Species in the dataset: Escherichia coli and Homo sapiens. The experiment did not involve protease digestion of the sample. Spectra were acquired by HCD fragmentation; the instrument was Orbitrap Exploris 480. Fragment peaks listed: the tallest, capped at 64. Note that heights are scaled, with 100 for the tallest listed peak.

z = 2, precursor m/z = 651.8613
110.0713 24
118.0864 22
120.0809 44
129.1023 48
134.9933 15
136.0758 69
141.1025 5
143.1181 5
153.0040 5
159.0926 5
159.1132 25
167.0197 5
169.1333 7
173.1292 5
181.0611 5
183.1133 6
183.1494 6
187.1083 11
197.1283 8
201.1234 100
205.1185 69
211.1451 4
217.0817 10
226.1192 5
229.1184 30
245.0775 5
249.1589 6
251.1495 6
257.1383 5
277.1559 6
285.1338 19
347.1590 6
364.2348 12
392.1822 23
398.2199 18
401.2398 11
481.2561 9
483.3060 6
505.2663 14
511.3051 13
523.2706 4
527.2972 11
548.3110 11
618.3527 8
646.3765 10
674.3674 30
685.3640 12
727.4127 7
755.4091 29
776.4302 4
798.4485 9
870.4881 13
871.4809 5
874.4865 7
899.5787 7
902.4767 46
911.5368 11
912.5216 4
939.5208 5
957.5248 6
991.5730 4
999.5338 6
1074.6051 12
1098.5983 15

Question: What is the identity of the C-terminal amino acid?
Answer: Valine (V)

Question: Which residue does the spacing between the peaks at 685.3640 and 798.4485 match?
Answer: Peak-to-peak difference 113.0845; matches leucine or isoleucine (L/I), residue mass 113.0841.

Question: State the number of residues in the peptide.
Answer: Its length is 11 residues.

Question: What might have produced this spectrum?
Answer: DLYLIHFPVSV (99%)

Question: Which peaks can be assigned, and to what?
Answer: imm. H 110.0713, y1 118.0864, imm. F 120.0809, imm. Y 136.0758, internal PV-28 169.1333, y2-18 187.1083, internal PV 197.1283, a2 201.1234, y2 205.1185, b2 229.1184, internal LY-28 249.1589, internal IH 251.1495, internal HF-28 257.1383, internal LY 277.1559, internal HF 285.1338, internal LIH 364.2348, b3 392.1822, internal IHF 398.2199, y4 401.2398, internal HFPV 481.2561, b4 505.2663, internal LIHF 511.3051, internal YLIH 527.2972, y5 548.3110, b5 618.3527, y6 685.3640, a6 727.4127, b6 755.4091, y7 798.4485, a7 874.4865, b7 902.4767, y8 911.5368, b8 999.5338, y9 1074.6051, b9 1098.5983

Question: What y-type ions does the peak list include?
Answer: y1, y2, y4, y5, y6, y7, y8 and y9.